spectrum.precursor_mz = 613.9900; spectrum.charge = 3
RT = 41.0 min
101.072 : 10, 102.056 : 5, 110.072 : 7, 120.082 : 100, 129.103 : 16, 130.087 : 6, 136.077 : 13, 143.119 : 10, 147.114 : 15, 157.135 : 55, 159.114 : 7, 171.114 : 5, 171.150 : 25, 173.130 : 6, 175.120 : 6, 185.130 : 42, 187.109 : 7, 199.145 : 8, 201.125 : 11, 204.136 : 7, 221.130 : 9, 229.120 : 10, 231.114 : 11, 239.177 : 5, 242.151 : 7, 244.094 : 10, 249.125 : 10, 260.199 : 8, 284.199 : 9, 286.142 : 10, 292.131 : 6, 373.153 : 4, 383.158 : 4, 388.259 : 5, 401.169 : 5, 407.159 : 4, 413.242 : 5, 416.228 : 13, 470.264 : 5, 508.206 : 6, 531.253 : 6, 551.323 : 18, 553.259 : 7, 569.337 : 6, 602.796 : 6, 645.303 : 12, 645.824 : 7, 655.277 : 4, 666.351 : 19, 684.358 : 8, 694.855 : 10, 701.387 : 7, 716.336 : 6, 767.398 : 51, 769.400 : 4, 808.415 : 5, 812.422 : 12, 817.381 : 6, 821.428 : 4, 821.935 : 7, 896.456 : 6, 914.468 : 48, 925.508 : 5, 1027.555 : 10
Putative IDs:
  ALVEGVDQLFTDYQIK with an M+1 precursor: high
PTMs: none; Chemical formula: C84H131N19O27; Calculated mass: 1837.9462 Da; Backbone bonds with an ion: 14 of 15; Protein match: Complement C5 (C5, P01031); Protein positions: 1441-1456; Species: Homo sapiens
Assigned peaks: 120.082 Imm-F; 157.135 a2; 767.398 y6; 914.468 y7; 185.130 b2; 666.351 y5; 551.323 y4; 129.103 y1-H2O; 147.114 y1; 136.077 Imm-Y; 812.422 b8; 201.125 internal-VE-CO; 231.114 internal-FT-H2O; 229.120 internal-VE; 1027.555 y8; 101.072 Imm-Q; 244.094 internal-DQ; 249.125 internal-FT; 286.142 internal-VEG; 221.130 internal-FT-CO; 284.199 b3; 684.358 b7; 260.199 y2; 242.151 internal-QL; 569.337 b6; 130.087 y1-NH3; 508.206 internal-TDYQ; 896.456 y7-H2O; 292.131 internal-YQ; 388.259 y3; 413.242 b4; 102.056 Imm-E; 470.264 b5; 401.169 internal-EGVD; 925.508 b9; 407.159 internal-DYQ

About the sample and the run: The material is from Homo sapiens. Experimental condition: material: blood plasma; clinical group: obesity; extract: undepleted plasma digest. The protein sample was treated with trypsin for digestion. Which fragmentation method? HCD.